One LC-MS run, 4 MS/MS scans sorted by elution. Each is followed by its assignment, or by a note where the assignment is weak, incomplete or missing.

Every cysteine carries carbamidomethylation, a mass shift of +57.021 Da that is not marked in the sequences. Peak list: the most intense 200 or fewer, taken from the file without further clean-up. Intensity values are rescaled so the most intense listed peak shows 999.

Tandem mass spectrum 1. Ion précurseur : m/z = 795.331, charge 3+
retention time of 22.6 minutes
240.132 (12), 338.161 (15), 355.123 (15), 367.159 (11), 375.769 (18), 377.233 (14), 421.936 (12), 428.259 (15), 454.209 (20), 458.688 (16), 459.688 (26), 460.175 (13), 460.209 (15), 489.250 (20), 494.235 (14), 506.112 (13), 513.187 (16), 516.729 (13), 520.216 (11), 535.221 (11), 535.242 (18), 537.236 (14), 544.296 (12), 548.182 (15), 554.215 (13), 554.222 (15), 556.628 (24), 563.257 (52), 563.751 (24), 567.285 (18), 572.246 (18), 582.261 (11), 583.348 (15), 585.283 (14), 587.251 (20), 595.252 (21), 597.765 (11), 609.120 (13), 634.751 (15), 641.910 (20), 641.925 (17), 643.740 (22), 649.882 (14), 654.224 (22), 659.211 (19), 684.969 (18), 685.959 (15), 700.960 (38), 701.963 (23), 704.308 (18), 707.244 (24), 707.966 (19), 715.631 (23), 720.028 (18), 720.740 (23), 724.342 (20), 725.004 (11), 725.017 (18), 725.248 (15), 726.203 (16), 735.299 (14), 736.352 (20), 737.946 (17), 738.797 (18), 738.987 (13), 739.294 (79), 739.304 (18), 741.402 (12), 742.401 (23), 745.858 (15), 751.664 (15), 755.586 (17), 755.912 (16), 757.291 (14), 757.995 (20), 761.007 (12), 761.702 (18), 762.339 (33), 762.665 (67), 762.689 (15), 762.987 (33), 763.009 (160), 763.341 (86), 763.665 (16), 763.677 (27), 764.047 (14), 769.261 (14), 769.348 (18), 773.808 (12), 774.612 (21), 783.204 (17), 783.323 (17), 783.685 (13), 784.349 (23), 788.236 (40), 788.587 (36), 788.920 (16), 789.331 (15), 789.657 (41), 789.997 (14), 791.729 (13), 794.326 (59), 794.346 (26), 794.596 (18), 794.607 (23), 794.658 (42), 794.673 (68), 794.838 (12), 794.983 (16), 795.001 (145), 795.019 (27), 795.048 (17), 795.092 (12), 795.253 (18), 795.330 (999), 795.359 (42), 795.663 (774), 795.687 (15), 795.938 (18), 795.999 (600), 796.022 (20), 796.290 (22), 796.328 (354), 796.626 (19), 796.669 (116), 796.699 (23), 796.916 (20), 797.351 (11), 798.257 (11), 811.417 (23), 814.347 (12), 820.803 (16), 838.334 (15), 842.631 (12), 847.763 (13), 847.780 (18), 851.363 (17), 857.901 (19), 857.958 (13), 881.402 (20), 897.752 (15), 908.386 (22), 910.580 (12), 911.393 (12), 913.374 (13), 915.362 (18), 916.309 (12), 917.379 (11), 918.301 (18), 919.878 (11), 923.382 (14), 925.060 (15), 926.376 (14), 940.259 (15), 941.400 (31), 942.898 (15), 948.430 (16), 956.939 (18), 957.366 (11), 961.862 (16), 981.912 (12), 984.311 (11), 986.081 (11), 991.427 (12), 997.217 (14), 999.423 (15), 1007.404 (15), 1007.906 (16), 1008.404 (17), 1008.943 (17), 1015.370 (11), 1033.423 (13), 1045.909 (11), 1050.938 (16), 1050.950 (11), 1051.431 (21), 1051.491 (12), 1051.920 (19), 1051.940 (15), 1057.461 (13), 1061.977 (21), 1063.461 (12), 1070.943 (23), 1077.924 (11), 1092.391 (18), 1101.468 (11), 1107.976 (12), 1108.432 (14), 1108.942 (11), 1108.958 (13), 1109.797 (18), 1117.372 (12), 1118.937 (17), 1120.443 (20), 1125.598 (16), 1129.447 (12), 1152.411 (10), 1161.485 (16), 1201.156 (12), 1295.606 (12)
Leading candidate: APDSTLRS(ph)PSS(ph)PIHEEDEEK
Posterior probability: 65%
Other possibilities: APDSTLRS(ph)PS(ph)SPIHEEDEEK (confidence 10%); APDS(ph)TLRSPSS(ph)PIHEEDEEK (confidence 5%)
Positional isomers that this scan does not fully resolve.
What each peak is (best match):
- 520.216: y4
- 563.257: y9++
- 567.285: b6-H2O
- 585.283: b6
- 597.765: y10-H3PO4++
- 735.299: b13++
- 738.797: y12++
- 739.294: y18+++
- 739.304: y12++ M+1
- 741.402: b7
- 762.665: prec-H3PO4+++
- 789.331: prec-H2O+++
- 789.657: prec-NH3+++
- 789.997: prec-NH3+++ M+1
- 795.330: prec+++
- 795.663: prec+++ M+1
- 795.999: prec+++ M+2
- 796.328: prec+++ M+3
- 851.363: y14-H3PO4++
- 908.386: b8
- 915.362: y7
- 941.400: b17-H3PO4++
- 1007.404: y16++
- 1007.906: y16++ M+1
- 1008.404: y16++ M+2
- 1045.909: b18-H2O++
- 1050.938: y17++
- 1051.431: y17++ M+1
- 1051.940: y17++ M+2
- 1107.976: y19-H3PO4++
- 1108.432: y18++
- 1108.942: y18++ M+1
- 1161.485: b11-H3PO4

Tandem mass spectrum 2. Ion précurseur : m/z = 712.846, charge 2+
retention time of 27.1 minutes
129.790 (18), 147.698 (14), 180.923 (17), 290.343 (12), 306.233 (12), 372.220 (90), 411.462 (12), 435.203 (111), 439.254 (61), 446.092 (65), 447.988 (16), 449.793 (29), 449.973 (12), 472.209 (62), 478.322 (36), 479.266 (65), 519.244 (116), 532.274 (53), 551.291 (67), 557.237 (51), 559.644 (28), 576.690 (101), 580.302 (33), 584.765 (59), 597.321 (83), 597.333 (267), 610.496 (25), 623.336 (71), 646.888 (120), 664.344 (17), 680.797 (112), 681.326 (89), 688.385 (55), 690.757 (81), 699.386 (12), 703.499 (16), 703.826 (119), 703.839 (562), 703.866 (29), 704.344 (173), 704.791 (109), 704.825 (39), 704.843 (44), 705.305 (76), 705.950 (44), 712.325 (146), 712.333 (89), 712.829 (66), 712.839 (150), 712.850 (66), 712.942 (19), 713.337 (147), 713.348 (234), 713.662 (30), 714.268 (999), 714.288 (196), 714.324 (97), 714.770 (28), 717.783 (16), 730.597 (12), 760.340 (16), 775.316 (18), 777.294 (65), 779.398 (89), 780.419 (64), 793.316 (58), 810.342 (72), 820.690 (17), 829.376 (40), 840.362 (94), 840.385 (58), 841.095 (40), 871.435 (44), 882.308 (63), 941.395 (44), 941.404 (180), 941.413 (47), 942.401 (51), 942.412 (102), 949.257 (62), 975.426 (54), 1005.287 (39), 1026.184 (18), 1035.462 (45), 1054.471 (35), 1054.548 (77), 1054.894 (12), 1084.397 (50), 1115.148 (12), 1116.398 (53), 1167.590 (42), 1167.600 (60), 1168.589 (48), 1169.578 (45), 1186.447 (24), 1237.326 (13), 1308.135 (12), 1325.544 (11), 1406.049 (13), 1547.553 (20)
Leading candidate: QELITY(ph)PQPQK
Posterior probability: 99%
Backbone bonds with an ion: 5 of 10 | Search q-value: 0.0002 | From protein: RNA-binding protein 6 (RBM6, P78332)
What each peak is:
- 372.220: y3
- 519.244: y8-NH3++
- 580.302: y5-NH3
- 597.333: y5
- 703.839: prec-H2O++
- 704.344: prec-H2O++ M+1
- 704.843: prec-H2O++ M+2
- 712.839: prec++
- 713.337: prec++ M+1
- 810.342: b6-H2O
- 840.362: y6
- 941.413: y7
- 1035.462: b8-H2O
- 1167.590: y9
- 1168.589: y9 M+1

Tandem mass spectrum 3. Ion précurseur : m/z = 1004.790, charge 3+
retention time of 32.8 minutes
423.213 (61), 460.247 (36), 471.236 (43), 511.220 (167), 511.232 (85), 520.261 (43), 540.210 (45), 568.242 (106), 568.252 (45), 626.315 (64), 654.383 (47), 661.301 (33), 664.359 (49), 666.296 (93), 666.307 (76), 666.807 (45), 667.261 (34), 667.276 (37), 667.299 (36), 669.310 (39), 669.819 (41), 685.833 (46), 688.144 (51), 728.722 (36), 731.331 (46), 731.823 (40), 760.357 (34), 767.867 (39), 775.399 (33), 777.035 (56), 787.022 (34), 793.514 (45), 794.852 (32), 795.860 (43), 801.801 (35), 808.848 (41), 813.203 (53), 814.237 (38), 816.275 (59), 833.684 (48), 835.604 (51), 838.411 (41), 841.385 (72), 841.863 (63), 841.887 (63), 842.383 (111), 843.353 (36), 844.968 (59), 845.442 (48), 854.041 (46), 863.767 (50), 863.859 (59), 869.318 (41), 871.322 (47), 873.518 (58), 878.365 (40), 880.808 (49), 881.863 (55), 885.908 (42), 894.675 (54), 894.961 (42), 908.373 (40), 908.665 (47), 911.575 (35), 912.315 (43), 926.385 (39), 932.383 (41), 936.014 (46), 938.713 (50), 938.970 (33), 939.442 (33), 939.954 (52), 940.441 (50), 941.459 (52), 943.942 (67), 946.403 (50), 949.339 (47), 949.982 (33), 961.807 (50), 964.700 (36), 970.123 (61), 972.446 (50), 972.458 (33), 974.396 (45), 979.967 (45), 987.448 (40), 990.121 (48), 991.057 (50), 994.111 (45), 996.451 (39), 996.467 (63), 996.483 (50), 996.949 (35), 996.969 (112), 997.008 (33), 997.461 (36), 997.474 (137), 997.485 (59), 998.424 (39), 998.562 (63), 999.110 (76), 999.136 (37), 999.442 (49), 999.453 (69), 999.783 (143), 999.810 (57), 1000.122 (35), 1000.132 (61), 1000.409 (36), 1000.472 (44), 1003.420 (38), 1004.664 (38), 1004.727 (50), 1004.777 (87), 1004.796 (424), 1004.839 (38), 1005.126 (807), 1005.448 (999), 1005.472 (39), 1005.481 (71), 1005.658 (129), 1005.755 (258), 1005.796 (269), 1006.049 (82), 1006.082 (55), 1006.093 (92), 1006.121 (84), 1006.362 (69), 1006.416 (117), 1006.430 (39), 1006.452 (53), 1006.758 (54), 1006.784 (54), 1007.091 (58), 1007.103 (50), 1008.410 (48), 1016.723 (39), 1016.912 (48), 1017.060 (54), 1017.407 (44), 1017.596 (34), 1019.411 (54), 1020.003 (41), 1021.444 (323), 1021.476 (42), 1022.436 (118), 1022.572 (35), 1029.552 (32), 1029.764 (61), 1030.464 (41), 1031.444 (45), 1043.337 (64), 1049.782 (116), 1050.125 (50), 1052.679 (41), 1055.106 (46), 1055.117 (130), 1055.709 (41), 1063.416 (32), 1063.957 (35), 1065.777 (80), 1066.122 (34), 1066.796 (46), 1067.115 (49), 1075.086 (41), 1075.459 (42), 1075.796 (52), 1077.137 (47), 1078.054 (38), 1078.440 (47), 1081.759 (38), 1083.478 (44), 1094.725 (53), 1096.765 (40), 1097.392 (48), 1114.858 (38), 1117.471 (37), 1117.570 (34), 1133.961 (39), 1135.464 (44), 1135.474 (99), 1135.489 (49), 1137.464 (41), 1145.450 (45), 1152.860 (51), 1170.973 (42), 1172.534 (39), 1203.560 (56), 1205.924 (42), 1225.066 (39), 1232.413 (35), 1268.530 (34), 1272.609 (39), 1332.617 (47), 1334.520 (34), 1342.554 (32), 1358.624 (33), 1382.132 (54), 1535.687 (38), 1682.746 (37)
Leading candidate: HGGSPQPLATT(ph)PLSQEPVNPPSEAS(ph)PTR
Posterior probability: 25%
Other possibilities: HGGSPQPLAT(ph)TPLSQEPVNPPSEAS(ph)PTR (confidence 10%); HGGS(ph)PQPLATTPLSQEPVNPPSEAS(ph)PTR (confidence 5%); HGGSPQPLATTPLS(ph)QEPVNPPSEAS(ph)PTR (confidence 5%)
Positional isomers that this scan does not fully resolve.
What each peak is (best match):
- 423.213: b9++
- 511.220: y9++
- 540.210: y4
- 568.242: y10++
- 661.301: b7
- 666.307: y12++
- 666.807: y12++ M+1
- 669.310: b13++
- 767.867: b15-H2O++
- 794.852: y14++
- 841.385: b16++
- 841.887: b16++ M+1
- 842.383: b16++ M+2
- 845.442: b9
- 885.908: y16-H2O++
- 939.442: b18++
- 987.448: b19-H2O++
- 996.467: b19++
- 996.969: b19++ M+1
- 997.474: b19++ M+2
- 999.110: prec-NH3+++
- 999.442: prec-NH3+++ M+1
- 999.453: prec-NH3+++ M+1
- 999.783: prec-NH3+++ M+2
- 1000.122: prec-NH3+++ M+3
- 1004.796: prec+++
- 1005.126: prec+++ M+1
- 1021.444: y9
- 1075.459: y19-H2O++
- 1117.471: y10-H2O
- 1135.474: y10
- 1225.066: y22++
- 1535.687: b15-NH3

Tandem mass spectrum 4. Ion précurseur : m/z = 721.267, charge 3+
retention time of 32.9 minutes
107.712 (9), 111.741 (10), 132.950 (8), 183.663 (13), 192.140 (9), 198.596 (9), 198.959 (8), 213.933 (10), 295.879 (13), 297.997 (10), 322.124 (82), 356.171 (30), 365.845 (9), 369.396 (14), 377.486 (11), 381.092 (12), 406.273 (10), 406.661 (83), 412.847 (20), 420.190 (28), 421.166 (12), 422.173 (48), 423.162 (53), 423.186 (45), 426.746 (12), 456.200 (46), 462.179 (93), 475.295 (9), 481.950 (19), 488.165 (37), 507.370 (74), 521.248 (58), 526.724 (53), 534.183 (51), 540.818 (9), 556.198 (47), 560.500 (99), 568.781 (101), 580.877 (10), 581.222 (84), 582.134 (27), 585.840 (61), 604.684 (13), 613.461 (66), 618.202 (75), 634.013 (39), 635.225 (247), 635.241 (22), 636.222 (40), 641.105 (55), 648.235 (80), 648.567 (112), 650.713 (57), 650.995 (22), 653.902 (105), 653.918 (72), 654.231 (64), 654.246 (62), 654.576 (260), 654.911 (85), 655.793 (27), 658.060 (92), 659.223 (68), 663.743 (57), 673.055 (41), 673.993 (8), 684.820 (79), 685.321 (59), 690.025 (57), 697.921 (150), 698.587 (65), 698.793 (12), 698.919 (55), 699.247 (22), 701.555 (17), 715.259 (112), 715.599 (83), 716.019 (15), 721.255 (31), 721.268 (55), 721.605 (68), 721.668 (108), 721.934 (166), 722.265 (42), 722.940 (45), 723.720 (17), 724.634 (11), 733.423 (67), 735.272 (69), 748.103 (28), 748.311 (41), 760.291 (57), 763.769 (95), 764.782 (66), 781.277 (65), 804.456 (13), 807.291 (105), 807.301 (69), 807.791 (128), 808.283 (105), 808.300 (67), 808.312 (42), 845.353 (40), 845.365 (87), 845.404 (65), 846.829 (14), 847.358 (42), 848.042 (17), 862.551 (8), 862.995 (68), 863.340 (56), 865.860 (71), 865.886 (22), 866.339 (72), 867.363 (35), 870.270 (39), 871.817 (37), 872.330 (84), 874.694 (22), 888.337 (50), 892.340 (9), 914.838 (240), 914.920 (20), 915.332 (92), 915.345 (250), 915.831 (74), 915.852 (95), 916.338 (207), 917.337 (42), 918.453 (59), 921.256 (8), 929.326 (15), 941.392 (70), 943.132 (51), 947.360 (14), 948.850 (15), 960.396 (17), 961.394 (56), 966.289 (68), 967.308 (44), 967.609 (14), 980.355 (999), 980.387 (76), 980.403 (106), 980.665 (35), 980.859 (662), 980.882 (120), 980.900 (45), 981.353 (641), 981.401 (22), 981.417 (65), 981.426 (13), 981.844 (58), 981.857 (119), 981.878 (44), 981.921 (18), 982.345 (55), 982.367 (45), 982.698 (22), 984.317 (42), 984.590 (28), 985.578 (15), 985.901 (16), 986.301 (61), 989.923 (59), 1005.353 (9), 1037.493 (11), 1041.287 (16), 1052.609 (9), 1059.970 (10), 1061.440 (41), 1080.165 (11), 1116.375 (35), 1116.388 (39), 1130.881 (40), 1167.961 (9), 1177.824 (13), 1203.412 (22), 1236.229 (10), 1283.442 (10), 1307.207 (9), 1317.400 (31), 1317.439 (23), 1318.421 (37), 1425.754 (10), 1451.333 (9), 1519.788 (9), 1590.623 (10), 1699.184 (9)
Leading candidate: AMMSQSGHEY(ph)DPINY(ph)MK
Posterior probability: 99%
Backbone bonds with an ion: 11 of 16 | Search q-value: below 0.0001 | From protein: E3 ubiquitin-protein ligase RBBP6 (RBBP6, Q7Z6E9)
What each peak is:
- 406.661: b8-H2O++
- 421.166: b4
- 423.186: y6++
- 618.202: y4-NH3
- 635.225: y4
- 636.222: y4 M+1
- 650.713: b11-NH3++
- 659.223: b11++
- 715.259: prec-H2O+++
- 715.599: prec-H2O+++ M+1
- 721.268: prec+++
- 721.605: prec+++ M+1
- 721.934: prec+++ M+2
- 722.265: prec+++ M+3
- 735.272: y10++
- 748.311: y5
- 763.769: y11++
- 807.291: y12++
- 807.791: y12++ M+1
- 808.300: y12++ M+2
- 845.365: y6
- 914.838: y14++
- 915.332: y14++ M+1
- 915.345: y14++ M+1
- 915.831: y14++ M+2
- 915.852: y14++ M+2
- 960.396: y7
- 980.355: y15++
- 1203.412: y8
- 1317.439: b11

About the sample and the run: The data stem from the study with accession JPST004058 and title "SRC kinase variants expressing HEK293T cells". Taxon: Homo sapiens. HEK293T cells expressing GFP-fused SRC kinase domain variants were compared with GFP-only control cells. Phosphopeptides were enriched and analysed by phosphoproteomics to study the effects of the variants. Sample conditions: strain: HEK293T; material: cell lysate; extract: TiO2 phosphopeptide enrichment. The proteins had been digested by trypsin.